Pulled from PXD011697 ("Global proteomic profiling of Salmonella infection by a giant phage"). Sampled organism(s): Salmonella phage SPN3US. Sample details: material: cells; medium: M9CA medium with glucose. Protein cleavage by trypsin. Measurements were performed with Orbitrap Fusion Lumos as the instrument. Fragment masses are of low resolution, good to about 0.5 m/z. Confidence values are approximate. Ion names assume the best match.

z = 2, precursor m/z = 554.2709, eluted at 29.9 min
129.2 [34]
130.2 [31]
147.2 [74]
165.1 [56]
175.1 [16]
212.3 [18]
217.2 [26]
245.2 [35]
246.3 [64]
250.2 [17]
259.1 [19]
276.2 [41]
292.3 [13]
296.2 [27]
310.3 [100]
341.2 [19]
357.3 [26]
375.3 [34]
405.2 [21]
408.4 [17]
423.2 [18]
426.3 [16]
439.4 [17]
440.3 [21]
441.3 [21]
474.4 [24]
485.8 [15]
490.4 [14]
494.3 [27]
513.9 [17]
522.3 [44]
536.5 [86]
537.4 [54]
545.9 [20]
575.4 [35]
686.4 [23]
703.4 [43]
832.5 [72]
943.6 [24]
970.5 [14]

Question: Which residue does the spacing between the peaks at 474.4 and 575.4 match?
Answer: A gap of 101.0 fits threonine (T), residue mass 101.0.

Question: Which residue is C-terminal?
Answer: K, lysine.

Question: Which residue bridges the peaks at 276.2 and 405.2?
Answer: With a residue mass of 129.0, glutamate (E) matches the gap of 129.0.

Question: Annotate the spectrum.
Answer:
y1 +K	147.2
y2 +V	246.3
y3 +E	375.3
y4 +V	474.4
y5 +T	575.4
y6 +Q	703.4
y7 +E	832.5
b2 +M[Oxidation]Q	276.2
b3 +E	405.2
y1-H2O	129.2
y3-H2O	357.3
y6-NH3	686.4
b2-NH3	259.1
y8-NH3 or b8-H2O	943.6

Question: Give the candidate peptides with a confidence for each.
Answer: M[Oxidation]QEQTVEVK (0.99)